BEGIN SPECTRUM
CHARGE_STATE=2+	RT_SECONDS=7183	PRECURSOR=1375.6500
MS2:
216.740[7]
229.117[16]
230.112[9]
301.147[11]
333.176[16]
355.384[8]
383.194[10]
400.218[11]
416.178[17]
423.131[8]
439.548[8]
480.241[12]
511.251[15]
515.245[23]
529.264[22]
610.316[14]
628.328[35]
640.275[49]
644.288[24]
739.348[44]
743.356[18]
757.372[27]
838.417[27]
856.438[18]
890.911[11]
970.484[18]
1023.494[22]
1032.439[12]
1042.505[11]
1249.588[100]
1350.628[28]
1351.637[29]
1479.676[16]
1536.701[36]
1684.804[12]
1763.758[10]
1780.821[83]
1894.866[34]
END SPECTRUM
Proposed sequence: IDATQVEVNPFGETPEGQVVC[Carbamidomethyl]FDAK (secure, 99%)
Elemental formula: C120H184N30O42S
Precursor error: -1.8 ppm
Bond coverage: 16 of 24
From protein: Succinate--CoA ligase [GDP-forming] subunit beta, mitochondrial (SUCLG2, Q96I99)
Protein positions: 235-259
Annotated peaks: {"229.117": "b2", "230.112": "internal TQ", "333.176": "y3", "383.194": "b4-H2O", "400.218": "internal ATQV", "416.178": "internal DATQ", "423.131": "internal C[Carbamidomethyl]FD", "480.241": "y4", "511.251": "b5-H2O", "529.264": "b5", "610.316": "b6-H2O", "628.328": "b6", "640.275": "y5", "739.348": "y6", "757.372": "b7", "838.417": "y7", "856.438": "b8", "890.911": "y16^2", "970.484": "b9", "1023.494": "y9", "1249.588": "y11", "1350.628": "y12", "1351.637": "y12 isotope", "1479.676": "y13", "1536.701": "y14", "1780.821": "y16", "1894.866": "y17"}

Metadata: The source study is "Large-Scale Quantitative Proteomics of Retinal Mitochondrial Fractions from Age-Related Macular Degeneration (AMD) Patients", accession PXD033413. This one is from Homo sapiens. Sample details: material: retinal pigment epithelium, organelle-enriched fraction; clinical group: no AMD (Minnesota Grading System stage 1). Protein digestion was performed with trypsin. The instrument was Orbitrap Fusion Lumos.